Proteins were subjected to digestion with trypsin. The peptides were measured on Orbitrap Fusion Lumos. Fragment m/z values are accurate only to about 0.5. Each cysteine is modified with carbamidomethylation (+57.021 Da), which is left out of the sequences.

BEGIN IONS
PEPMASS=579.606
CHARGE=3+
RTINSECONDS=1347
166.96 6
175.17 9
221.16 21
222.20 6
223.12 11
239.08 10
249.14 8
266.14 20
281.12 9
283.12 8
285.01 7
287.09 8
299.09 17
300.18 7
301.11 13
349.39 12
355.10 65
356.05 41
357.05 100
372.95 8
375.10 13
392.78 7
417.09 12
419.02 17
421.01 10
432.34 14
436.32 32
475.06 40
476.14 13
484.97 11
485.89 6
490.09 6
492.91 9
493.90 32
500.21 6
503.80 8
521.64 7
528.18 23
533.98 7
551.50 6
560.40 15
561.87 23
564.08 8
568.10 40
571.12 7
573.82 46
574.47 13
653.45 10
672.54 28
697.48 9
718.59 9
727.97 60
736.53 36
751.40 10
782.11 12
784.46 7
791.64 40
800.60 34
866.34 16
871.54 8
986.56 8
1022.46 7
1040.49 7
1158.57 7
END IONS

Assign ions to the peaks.
ion	m/z
y1	175.17
y3	432.34
y4	560.40
y5	697.48
y5^2+	349.39
y6	784.46
y6^2+	392.78
y7	871.54
y7^2+	436.32
y8	986.56
y8^2+	493.90
y9^2+	551.50
y10	1158.57
y12^2+	672.54
y13^2+	736.53
y14^2+	800.60
b2	266.14
b7	751.40
b8	866.34
b10	1040.49
b12^2+	653.45
b14^2+	782.11
y2-NH3	287.09
y8-H2O^2+	484.97
b2-NH3	249.14
b10-H2O	1022.46
precursor-H2O^3+	573.82

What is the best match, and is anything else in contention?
{"HQQGQGDDSSHKKER": "very strong"}